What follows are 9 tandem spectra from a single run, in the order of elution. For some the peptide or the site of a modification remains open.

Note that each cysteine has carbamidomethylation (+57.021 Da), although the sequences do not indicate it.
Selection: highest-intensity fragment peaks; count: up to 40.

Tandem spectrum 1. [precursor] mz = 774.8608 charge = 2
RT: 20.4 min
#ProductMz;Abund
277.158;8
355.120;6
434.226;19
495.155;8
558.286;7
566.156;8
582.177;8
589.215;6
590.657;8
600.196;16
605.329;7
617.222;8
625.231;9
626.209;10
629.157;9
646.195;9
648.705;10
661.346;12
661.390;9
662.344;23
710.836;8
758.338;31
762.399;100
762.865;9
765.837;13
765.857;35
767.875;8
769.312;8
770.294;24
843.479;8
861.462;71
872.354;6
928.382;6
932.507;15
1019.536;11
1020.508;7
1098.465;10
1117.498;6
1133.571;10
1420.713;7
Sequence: QDGN[+0.9840]NSAVTGGIGTEK
Posterior probability: 90%
Precursor error: +0.5 ppm | Share of listed intensity explained: 61%
Marked peaks: y4 434.226, y12-H2O^2 558.286, b6-NH3 600.196, b6 617.222, y7 661.346, y15^2 710.836, y8 762.399, p-H2O^2 765.857, b8-H2O 769.312, b8-NH3 770.294, y9 861.462, b10-NH3 928.382, y10 932.507, y11 1019.536, b12-NH3 1098.465, y12 1133.571

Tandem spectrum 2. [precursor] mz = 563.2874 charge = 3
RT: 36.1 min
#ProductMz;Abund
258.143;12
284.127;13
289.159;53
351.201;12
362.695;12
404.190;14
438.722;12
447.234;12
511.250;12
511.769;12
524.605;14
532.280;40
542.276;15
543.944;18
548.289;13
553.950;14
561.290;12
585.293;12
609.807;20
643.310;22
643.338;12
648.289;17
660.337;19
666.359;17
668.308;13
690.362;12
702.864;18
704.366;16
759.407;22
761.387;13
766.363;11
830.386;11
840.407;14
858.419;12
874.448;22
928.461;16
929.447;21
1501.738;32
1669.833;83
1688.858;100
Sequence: GKDGIN[-17.0265]VFDVQKDNR
Posterior probability: 30%
Marked peaks: b3-NH3 284.127, y2 289.159, y3 404.190, y8^2 511.250, y4 532.280, y5-NH3 643.310, y5 660.337, y6 759.407, y7 874.448, b9 929.447

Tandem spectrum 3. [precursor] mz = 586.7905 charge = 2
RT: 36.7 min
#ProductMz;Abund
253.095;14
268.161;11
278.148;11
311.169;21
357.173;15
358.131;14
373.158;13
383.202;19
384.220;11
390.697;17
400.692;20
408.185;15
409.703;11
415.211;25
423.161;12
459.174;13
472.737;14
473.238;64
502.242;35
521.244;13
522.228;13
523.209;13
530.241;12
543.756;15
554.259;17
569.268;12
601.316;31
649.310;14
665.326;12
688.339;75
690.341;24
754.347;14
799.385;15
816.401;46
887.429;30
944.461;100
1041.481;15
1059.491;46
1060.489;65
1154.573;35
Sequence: IDGAQSVSHMK
Posterior probability: 99%
Precursor error: +0.8 ppm | Share of listed intensity explained: 50% | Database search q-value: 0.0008
Marked peaks: b4 357.173, y3 415.211, y9^2 472.737, y4 502.242, y10-H2O^2 521.244, y10^2 530.241, b6-H2O 554.259, y5 601.316, y6 688.339, y7-NH3 799.385, y7 816.401, y8 887.429, y9 944.461, y10-H2O 1041.481, y10 1059.491

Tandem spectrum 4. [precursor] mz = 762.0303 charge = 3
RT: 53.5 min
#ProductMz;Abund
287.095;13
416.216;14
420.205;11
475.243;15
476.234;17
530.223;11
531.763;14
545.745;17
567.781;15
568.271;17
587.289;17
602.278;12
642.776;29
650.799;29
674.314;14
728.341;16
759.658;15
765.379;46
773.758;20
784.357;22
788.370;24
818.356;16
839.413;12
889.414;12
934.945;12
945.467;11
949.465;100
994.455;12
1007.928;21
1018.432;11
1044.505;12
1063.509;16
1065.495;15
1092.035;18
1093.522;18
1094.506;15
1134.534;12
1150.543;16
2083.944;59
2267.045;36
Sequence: VTVDDTNKNFSNPSDFN[+0.9840]LQK
Posterior probability: 50%
Other contenders: VTVDDTNKNFSNPSDFNLQ[+0.9840]K (35%)
The doubt is over which residue is modified.
Marked peaks under the best match: y8^2 475.243, b10^2 567.781, b11-H2O^2 602.278, y6 765.379, y8 949.465, y9 1063.509, b10 1134.534, y10 1150.543, y18 2083.944

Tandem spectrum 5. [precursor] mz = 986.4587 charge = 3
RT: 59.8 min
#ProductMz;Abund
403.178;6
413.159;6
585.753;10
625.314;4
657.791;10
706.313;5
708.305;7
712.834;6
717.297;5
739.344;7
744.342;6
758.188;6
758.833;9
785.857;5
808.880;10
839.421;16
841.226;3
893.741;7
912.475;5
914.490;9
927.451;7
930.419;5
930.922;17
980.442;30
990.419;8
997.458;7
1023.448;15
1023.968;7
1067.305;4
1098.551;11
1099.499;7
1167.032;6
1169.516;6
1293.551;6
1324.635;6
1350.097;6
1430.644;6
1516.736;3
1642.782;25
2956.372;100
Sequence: SGMHIVN[+0.9840]VTQCSGGSVNMGQYETSTALK
Posterior probability: 85%
Precursor error: +6.0 ppm | Share of listed intensity explained: 37% | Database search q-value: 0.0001
Marked peaks: b4 413.159, b6 625.314, b14-H2O^2 706.313, y13-NH3^2 712.834, b15^2 758.833, b8 839.421, y8 912.475, b18^2 930.922, p-H2O^3 980.442, b20^2 1023.448, y22^2 1167.032, b22^2 1169.516, y12-H2O 1324.635, y16 1642.782

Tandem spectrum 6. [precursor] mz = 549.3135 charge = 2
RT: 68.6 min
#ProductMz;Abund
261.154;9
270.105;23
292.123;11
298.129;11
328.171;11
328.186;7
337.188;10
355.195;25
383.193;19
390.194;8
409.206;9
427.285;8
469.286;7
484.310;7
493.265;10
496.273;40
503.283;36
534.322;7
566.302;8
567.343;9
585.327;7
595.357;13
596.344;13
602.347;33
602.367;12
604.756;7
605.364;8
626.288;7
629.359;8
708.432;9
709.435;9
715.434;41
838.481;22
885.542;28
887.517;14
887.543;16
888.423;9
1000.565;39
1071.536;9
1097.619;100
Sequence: PDGLIVIENK
Posterior probability: 99%
Precursor error: -0.3 ppm | Share of listed intensity explained: 63% | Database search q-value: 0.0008
Marked peaks: y2 261.154, b3 270.105, a4 355.195, b4 383.193, y3 390.194, b5 496.273, y4 503.283, y5-NH3 585.327, b6 595.357, y5 602.347, b7 708.432, y6 715.434, y8 885.542, y9 1000.565, p 1097.619

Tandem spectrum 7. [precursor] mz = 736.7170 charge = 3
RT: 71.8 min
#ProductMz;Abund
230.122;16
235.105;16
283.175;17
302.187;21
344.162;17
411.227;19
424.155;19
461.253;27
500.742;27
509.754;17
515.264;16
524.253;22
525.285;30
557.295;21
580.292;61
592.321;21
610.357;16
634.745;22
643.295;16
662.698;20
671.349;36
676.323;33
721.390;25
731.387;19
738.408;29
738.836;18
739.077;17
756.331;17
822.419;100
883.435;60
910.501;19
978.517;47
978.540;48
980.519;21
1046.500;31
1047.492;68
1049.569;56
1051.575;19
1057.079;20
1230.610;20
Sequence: VLGHYTPDYLAGVTNT[-18.0106]LTYK
Posterior probability: 30%
Marked peaks: y3 411.227, y8^2 461.253, y10^2 525.285, b10^2 580.292, b6 671.349, y6 721.390, b8 883.435, y9 978.517, b9 1046.500, y10 1049.569, b11 1230.610

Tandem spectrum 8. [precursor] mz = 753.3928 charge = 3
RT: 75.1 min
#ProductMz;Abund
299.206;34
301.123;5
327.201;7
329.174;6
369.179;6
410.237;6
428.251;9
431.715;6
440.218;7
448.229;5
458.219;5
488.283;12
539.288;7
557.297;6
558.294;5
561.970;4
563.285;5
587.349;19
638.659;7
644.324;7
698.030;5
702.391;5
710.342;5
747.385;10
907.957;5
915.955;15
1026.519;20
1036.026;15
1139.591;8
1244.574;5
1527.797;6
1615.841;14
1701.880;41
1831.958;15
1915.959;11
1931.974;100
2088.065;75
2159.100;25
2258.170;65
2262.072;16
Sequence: VAGVTESSFQLIDNIN[-17.0265]VGGQVK
Posterior probability: 35%
Other contenders: VAGVTESSFQLIDN[-17.0265]INVGGQVK (35%)
The doubt is over which residue is modified.
Marked peaks under the best match: a4 299.206, b4 327.201, b5-H2O 410.237, b5 428.251, y5 488.283, b6-H2O 539.288, b6 557.297, y6 587.349, b7 644.324, p-H2O^3 747.385, y17^2 915.955, y10 1026.519, y20-NH3^2 1036.026, y11 1139.591, y14 1527.797, y16 1701.880, y18 1931.974, y20 2088.065, y21 2159.100, p 2258.170

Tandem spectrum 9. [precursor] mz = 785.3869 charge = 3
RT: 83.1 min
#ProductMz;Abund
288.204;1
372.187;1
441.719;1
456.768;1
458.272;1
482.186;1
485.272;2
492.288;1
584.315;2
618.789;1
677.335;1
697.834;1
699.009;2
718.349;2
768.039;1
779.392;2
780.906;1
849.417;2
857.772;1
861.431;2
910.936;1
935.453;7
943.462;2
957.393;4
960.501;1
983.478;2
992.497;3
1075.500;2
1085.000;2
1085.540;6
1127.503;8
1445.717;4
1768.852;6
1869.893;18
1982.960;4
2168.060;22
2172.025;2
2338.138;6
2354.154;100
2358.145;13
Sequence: SVGQITAFDVAPAVVMFLGEHK, carrying a calcium ion in place of two protons (+37.947 Da) at an undetermined site
Posterior probability: 40%
Marked peaks: b4 372.187, b5 485.272, p-H2O^3 779.392, y15^2 849.417, y7 861.431, y17^2 935.453, y8-NH3 943.462, b9 957.393, y8 960.501, y18-NH3^2 983.478, b11 1127.503, y16 1768.852, y17 1869.893, y18 1982.960, y20 2168.060, p 2354.154

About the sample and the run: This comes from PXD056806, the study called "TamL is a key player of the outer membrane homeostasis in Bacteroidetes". Species sampled: Flavobacterium johnsoniae. Recorded for this sample: medium: CYE medium. Protease for the digest: trypsin. Spectrometer: timsTOF Pro.